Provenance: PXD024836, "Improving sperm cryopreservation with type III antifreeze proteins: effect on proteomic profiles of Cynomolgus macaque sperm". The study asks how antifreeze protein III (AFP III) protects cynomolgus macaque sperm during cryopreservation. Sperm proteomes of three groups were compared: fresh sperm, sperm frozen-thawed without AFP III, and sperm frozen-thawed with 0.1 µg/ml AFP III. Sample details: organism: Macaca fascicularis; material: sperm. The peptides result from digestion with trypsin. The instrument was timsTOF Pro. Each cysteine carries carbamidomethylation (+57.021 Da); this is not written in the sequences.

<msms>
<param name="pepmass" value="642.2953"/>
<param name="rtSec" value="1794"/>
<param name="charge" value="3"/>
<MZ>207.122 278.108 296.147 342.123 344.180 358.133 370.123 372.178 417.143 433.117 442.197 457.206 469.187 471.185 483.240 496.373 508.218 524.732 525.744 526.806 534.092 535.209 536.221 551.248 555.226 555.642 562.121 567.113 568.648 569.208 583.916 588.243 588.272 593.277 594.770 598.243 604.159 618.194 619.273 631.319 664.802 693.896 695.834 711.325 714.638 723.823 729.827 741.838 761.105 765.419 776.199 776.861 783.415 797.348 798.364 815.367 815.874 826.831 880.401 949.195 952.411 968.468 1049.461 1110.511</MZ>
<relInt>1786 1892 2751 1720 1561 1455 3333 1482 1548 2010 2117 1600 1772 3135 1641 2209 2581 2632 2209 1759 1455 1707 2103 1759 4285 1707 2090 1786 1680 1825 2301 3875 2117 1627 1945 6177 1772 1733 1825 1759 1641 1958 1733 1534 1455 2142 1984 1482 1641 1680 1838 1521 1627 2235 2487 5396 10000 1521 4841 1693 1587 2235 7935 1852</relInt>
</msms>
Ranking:
- FFQ(-nh3)EEVIPHHSEWEK: 60%
Peak labels: 296.147 y4++; 815.367 y6; 952.411 y7; 1049.461 y8; 631.319 y10++; 695.834 y11++; 815.874 y13++; 535.209 b4; 1110.511 b9; 797.348 y6-H2O; 880.401 y14-H2O++; 723.823 b12-NH3++; 370.123 int Q(-nh3)EE; 469.187 int Q(-nh3)EEV; 588.243 int PHHSE